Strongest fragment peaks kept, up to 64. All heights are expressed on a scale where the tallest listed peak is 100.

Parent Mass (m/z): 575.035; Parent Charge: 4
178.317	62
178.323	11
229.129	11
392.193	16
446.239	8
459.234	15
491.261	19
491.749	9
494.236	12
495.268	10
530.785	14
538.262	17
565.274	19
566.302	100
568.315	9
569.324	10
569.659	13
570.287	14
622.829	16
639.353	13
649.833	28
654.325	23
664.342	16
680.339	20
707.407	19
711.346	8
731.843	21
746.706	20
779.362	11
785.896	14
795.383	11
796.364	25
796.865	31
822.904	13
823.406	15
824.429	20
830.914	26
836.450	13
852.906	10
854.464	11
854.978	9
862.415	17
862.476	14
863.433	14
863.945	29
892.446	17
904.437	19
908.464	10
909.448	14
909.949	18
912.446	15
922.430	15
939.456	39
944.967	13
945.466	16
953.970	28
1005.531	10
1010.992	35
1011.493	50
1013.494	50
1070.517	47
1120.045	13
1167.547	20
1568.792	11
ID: YPNVYGIDMPSAHELIAHNR
Match probability: 99%
Not ruled out: none found
Modifications: none | Molecular formula: C102H153N29O30S | Monoisotopic mass: 2296.1059 Da | Intensity explained: 52% | Observed mass: 2296.111 Da
Fragment assignments: 1011.493 z18++ isotope, 1013.494 c18++, 939.456 c8, 1010.992 z18++, 796.865 c14++ isotope, 953.970 z17++, 830.914 y15++, 796.364 c14++, 654.325 c5, 731.843 c13++, 1167.547 c10, 824.429 c7, 680.339 z12++, 904.437 z16++, 707.407 z6, 491.261 c4, 909.949 c16++ isotope, 945.466 c17++ isotope, 622.829 y11++, 392.193 c3, 912.446 y16++, 823.406 z15++ isotope, 459.234 y12+++, 922.430 b8, 530.785 y9++, 909.448 c16++, 836.450 z7, 822.904 z15++, 944.967 c17++, 495.268 y8++, 852.906 c15++, 711.346 c6
Likely co-fragmented peptide: QLLMVAGFDR [z=2] - 494.236 y4, 565.274 y5, 664.342 y6, 795.383 y7, 908.464 y8

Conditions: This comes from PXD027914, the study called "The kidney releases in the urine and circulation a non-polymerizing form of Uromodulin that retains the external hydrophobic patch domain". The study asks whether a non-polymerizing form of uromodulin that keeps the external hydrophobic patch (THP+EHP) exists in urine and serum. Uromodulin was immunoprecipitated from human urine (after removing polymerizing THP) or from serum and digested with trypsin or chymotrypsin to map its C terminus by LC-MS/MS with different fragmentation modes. Sample details: organism: Homo sapiens; method: Orbitrap Fusion Lumos, trypsin digest, EThcD. The sample was digested using trypsin. Fragment ions were generated by EThcD.